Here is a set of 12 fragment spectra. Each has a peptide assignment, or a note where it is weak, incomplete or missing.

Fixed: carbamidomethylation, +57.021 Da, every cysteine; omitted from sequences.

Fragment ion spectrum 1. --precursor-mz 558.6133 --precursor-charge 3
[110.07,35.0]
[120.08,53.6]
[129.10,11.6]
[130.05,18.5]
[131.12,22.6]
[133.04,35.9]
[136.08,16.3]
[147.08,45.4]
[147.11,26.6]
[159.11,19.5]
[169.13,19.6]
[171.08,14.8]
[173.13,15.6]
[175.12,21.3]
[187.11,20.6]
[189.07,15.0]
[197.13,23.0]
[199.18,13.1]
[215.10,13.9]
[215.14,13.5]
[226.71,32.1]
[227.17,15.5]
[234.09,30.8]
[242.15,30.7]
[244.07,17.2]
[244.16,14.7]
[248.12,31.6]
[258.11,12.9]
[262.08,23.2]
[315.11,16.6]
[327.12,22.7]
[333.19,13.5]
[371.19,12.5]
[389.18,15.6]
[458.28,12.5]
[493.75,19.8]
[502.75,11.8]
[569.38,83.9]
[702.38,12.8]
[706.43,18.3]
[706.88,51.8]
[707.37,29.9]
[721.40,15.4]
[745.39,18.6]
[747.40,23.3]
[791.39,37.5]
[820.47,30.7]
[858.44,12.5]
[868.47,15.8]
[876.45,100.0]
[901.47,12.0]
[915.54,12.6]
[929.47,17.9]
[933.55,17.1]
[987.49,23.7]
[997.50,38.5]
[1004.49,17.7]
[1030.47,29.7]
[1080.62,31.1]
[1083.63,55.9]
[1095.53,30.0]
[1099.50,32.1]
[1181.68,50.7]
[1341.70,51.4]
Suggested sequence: CTACTFLNHPALIR (firm, 99%)
Annotated peaks:
ion	m/z
y1	175.12
y5	569.38
y6	706.43
y7	820.47
y8	933.55
y9	1080.62
y10	1181.68
y11	1341.70
y12(2+)	706.88
b2	262.08
b2-H2O	244.07
b3-H2O	315.11
a1	133.04
a2	234.09
Imm-H	110.07
Imm-F	120.08

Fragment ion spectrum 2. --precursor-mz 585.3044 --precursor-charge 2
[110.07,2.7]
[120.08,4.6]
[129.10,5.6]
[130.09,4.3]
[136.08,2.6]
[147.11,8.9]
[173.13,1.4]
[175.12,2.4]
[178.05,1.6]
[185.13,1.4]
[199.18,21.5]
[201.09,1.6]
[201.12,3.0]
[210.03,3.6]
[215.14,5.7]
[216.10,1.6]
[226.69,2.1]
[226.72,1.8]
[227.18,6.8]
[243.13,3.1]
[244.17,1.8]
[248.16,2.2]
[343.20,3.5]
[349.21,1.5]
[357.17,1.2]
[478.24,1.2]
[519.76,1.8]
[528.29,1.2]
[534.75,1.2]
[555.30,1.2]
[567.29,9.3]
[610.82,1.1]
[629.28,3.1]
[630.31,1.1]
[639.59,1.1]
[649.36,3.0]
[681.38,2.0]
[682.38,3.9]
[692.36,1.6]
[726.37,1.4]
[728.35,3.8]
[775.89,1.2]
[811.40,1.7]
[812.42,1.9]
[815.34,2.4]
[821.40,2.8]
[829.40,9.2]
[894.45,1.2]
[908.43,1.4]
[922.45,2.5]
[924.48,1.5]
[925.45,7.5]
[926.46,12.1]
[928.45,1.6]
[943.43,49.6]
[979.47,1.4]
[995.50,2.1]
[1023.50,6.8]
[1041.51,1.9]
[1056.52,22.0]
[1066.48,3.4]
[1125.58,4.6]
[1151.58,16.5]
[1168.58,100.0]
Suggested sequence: LLNTVEETTK + a sodium ion in place of a proton (+21.982 Da) (site open) (good, 90%)
Annotated peaks:
ion	m/z
y1	147.11
y2	248.16
y3	349.21
y4	478.24
y5	629.28
y6	728.35
y7	829.40
y8	943.43
y9	1056.52
b2	227.18
b6	692.36
b7	821.40
b8	922.45
b9	1023.50
y1-H2O	129.10
y1-NH3	130.09
y9-H2O(2+)	519.76
a2	199.18
a9	995.50

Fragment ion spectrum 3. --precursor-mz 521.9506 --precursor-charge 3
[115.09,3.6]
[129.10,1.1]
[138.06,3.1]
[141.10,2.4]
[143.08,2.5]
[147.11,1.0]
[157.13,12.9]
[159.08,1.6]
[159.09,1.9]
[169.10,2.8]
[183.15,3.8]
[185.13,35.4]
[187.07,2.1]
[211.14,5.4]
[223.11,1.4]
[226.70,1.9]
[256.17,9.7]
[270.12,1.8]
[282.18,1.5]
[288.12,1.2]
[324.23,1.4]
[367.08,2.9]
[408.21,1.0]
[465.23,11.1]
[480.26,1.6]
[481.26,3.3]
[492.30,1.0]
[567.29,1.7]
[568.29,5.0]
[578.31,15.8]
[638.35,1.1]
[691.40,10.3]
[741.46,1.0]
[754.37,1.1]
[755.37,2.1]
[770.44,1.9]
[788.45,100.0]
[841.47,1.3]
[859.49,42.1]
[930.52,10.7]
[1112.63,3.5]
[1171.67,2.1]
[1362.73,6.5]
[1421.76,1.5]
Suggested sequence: TKGTEKPKDIGSSSK isolated at M+1 (fair, 80%)
Annotated peaks:
ion	m/z
y1	147.11
y4	408.21
y5	465.23
y6	578.31
y1-H2O	129.10

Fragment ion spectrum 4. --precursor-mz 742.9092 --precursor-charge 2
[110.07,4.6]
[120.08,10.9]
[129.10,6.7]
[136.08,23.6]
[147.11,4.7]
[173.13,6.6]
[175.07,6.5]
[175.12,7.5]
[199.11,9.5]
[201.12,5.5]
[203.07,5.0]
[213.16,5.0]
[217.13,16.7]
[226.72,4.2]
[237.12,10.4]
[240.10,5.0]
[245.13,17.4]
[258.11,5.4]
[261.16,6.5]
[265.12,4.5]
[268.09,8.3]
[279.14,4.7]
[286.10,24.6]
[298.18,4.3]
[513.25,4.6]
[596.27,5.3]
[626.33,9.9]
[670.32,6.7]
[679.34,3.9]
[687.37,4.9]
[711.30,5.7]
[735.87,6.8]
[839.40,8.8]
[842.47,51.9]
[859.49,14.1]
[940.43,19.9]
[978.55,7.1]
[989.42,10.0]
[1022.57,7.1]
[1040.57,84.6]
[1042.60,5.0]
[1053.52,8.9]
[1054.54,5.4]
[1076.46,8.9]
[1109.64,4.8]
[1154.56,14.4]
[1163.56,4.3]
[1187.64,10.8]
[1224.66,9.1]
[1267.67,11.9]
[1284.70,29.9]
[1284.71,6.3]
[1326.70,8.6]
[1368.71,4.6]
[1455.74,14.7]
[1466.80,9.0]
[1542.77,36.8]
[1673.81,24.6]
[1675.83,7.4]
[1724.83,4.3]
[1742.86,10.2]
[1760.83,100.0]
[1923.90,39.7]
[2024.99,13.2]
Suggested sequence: FLDHIIASVVENK (firm, 99%)
Annotated peaks:
ion	m/z
y1	147.11
y8	859.49
y10	1109.64
b2	261.16
b4	513.25
b5	626.33
b11	1224.66
y1-H2O	129.10
y8-NH3	842.47
b9-H2O	978.55
Imm-H	110.07
Imm-F	120.08

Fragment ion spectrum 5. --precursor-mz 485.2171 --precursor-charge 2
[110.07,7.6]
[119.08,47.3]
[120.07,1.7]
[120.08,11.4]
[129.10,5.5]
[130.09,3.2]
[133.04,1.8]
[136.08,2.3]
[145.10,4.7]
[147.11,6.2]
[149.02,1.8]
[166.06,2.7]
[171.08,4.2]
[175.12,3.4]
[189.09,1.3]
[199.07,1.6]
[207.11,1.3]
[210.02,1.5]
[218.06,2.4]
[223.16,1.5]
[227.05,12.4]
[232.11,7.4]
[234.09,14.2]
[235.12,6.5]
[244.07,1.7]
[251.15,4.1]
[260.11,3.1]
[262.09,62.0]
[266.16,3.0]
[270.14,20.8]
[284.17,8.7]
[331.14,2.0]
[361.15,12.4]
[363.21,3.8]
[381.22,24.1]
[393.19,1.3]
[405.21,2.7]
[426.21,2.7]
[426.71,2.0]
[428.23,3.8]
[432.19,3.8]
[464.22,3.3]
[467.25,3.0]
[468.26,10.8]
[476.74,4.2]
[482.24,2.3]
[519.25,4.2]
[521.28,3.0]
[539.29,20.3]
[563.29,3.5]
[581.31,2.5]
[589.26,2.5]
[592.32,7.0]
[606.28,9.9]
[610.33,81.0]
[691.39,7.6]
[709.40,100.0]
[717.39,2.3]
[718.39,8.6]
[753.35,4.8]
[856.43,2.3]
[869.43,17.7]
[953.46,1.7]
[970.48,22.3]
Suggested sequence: ESFSNTER (good, 85%)
Annotated peaks:
ion	m/z
y1	175.12
y3	405.21
y4	519.25
y5	606.28
y6	753.35
y5-NH3	589.26
b2-H2O	199.07
a2	189.09
Imm-F	120.08

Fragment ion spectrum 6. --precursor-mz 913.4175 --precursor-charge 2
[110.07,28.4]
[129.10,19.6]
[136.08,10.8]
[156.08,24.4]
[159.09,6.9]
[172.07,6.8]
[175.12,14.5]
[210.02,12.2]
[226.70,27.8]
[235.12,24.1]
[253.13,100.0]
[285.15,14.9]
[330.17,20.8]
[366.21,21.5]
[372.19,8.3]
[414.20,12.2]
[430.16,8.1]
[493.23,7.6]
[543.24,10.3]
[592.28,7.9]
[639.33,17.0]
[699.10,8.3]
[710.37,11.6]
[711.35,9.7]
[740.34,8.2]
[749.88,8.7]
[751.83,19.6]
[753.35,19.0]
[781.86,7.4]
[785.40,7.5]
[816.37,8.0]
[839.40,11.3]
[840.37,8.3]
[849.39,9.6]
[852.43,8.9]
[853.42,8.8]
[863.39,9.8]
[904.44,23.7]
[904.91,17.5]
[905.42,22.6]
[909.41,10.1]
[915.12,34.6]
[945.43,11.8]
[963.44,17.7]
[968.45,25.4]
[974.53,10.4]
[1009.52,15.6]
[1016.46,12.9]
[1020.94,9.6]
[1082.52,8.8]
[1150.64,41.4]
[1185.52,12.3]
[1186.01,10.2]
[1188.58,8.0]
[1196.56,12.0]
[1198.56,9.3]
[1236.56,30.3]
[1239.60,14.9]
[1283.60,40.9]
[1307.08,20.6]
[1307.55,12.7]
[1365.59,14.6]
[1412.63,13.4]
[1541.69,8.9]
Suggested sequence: IGNEESDLEEACILPH (firm, 99%)
Annotated peaks:
ion	m/z
y1	156.08
y2	253.13
y3	366.21
y5	639.33
y6	710.37
y7	839.40
y8	968.45
y10	1196.56
y11	1283.60
y12	1412.63
y13	1541.69
b3	285.15
b4	414.20
b5	543.24
y2-H2O	235.12
b8-H2O	840.37
precursor-NH3(2+)	904.91
int(GNEE)	430.16
Imm-H	110.07
precursor-NH3(2+) 13C	905.42

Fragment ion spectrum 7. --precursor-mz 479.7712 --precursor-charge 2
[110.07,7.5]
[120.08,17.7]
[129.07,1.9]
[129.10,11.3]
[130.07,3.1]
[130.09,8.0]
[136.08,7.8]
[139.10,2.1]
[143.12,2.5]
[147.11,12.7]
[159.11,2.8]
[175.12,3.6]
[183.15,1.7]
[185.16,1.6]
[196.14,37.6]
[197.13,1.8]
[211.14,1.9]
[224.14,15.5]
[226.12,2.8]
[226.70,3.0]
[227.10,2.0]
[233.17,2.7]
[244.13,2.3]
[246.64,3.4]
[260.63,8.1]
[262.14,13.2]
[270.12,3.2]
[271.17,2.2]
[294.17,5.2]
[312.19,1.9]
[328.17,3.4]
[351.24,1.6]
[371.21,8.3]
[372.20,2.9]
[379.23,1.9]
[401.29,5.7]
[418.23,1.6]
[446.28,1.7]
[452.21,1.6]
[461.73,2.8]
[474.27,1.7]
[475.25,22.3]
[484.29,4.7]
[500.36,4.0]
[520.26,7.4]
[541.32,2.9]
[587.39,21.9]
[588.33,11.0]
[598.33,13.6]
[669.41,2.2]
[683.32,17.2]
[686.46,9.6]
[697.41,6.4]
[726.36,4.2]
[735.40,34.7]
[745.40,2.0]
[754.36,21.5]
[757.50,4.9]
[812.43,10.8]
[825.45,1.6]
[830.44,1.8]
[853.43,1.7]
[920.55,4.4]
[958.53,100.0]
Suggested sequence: KQNLNVDK (good, 95%)
Annotated peaks:
ion	m/z
y1	147.11
y2	262.14
y4	475.25
y5	588.33
y7	830.44
b3	371.21
b4	484.29
b5	598.33
b6	697.41
b7	812.43
y1-H2O	129.10
y1-NH3	130.09
y2-H2O	244.13
precursor	958.53

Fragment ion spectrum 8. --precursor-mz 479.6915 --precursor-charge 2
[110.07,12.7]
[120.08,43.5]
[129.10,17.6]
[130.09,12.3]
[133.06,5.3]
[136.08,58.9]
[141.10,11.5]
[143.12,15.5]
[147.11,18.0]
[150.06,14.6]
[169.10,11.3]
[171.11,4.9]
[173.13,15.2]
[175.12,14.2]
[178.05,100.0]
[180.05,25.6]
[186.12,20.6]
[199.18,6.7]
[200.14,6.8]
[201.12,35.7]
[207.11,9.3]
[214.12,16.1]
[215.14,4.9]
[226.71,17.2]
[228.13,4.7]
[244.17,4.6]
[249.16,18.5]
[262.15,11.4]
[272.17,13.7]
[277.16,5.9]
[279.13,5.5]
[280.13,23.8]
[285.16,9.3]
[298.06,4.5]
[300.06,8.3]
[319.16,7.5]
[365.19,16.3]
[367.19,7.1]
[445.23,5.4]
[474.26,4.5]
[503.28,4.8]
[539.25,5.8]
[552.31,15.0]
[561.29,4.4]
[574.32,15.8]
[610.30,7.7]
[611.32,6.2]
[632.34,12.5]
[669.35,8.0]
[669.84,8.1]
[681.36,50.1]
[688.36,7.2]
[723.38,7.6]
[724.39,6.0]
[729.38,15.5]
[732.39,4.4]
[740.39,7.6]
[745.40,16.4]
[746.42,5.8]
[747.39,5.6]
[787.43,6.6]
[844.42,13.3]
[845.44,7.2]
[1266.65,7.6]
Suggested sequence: no confident match

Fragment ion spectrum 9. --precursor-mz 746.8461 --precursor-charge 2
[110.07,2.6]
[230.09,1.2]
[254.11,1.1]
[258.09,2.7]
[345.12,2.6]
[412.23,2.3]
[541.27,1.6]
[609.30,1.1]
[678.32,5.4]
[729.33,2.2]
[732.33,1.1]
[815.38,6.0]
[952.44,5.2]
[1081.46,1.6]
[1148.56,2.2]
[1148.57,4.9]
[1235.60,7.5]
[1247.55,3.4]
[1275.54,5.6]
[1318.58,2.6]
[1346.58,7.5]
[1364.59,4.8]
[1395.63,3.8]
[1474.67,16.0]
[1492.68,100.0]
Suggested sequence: PCSPVHHHEGHAK (firm, 99%)
Annotated peaks:
ion	m/z
y4	412.23
y5	541.27
y6	678.32
y7	815.38
y8	952.44
y10	1148.57
y11	1235.60
y12	1395.63
b2	258.09
b3	345.12
b9	1081.46
b11	1275.54
b12	1346.58
y11-H2O(2+)	609.30
a2	230.09
a11	1247.55
a12	1318.58
precursor	1492.68
Imm-H	110.07

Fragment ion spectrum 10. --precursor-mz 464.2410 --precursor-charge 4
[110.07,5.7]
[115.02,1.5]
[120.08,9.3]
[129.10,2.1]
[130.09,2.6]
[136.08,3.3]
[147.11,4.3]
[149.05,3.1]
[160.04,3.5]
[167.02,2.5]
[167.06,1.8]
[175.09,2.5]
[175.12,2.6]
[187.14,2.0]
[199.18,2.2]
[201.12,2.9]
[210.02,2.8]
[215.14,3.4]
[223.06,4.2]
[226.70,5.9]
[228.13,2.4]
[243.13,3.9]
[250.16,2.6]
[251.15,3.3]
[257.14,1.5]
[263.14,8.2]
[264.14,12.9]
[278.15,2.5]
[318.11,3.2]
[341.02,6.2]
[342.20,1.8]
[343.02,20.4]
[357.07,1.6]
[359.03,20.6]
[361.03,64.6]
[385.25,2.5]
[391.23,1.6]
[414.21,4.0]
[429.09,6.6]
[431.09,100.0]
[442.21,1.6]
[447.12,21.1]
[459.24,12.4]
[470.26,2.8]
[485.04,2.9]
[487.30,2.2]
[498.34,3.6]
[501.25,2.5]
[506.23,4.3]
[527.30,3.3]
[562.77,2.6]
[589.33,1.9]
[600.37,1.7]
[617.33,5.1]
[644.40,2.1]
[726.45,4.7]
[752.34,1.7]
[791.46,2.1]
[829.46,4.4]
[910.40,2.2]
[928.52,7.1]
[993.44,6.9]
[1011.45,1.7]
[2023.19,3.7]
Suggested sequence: LEVQFIITGTN(deam)HHSEK (fair, 80%)
Annotated peaks:
ion	m/z
y1	147.11
y6	752.34
y8	910.40
y9	1011.45
y9(2+)	506.23
y10(2+)	562.77
b2	243.13
b3	342.20
b4	470.26
b5	617.33
y1-H2O	129.10
y1-NH3	130.09
y9-H2O	993.44
a2	215.14
a5	589.33
Imm-H	110.07
Imm-F	120.08

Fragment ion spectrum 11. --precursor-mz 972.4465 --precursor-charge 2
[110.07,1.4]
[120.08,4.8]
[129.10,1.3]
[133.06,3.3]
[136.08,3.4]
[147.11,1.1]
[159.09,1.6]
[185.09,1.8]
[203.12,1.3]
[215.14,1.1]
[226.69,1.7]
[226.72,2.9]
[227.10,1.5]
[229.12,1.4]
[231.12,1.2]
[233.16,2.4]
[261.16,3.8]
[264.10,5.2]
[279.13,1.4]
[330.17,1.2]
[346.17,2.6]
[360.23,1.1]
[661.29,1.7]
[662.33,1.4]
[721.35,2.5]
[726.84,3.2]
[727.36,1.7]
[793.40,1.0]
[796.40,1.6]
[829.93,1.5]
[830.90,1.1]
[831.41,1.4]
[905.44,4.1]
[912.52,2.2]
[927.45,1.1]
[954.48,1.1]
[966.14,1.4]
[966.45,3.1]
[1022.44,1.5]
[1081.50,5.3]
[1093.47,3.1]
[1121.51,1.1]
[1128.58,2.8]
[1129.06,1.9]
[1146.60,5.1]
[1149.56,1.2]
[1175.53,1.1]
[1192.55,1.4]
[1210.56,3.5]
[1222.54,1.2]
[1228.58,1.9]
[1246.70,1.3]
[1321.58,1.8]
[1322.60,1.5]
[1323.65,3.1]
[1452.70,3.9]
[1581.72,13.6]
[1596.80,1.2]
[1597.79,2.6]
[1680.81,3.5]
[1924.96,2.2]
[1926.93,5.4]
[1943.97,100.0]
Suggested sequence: FLVEAPHDWDLEEVMN (firm, 99%)
Annotated peaks:
ion	m/z
y1	133.06
y2	264.10
b2	261.16
b3	360.23
b10	1210.56
b11	1323.65
b11(2+)	662.33
b12	1452.70
b12(2+)	726.84
b13	1581.72
b14	1680.81
b10-H2O	1192.55
a2	233.16
Imm-H	110.07
Imm-F	120.08
Imm-W	159.09

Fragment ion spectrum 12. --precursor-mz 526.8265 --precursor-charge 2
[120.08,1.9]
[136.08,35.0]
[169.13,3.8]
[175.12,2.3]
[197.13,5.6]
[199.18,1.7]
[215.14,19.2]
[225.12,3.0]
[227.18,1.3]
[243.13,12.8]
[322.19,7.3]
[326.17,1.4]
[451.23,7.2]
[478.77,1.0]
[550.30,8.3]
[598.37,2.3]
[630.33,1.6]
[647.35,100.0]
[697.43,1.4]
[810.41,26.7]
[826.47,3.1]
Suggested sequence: LLEVAAAPLR (good, 90%)
Annotated peaks:
ion	m/z
y1	175.12
y6	598.37
y7	697.43
y8	826.47
b2	227.18
a2	199.18

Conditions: The sample comes from Homo sapiens. Protein digestion was performed with trypsin. Acquisition was done on Orbitrap Exploris 480. Peaks come from MaxQuant's processed lists, in which most multiply charged fragments are given as 1+.